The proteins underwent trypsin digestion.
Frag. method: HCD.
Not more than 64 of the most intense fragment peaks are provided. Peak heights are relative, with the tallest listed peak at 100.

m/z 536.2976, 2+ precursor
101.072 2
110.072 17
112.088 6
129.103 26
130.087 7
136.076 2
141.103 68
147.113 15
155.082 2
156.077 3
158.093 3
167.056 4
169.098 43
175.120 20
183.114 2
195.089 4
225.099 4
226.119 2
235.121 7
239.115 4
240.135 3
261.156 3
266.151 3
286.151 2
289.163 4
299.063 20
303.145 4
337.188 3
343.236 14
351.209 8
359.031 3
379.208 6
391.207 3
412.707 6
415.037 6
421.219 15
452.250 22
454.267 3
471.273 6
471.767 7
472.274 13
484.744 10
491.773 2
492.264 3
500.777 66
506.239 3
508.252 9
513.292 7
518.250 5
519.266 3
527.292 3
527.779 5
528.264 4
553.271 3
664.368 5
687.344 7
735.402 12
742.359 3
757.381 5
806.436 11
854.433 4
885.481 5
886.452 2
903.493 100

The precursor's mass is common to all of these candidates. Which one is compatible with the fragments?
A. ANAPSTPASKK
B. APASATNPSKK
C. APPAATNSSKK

Select C (APPAATNSSKK). b and y ions with a match: 2 for A, 6 for B and 10 for C.

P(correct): 0.99
Matched peaks: 147.113 = y1, 664.368 = y6, 735.402 = y7, 806.436 = y8, 903.493 = y9, 452.250 = y9 2+, 500.777 = y10 2+, 169.098 = b2, 266.151 = b3, 337.188 = b4, 129.103 = y1-H2O, 130.087 = y1-NH3, 885.481 = y9-H2O, 491.773 = y10-H2O 2+, 492.264 = y10-NH3 2+, 141.103 = a2, 527.292 = prec-H2O 2+, 527.779 = prec-NH3 2+, 240.135 = PAA internal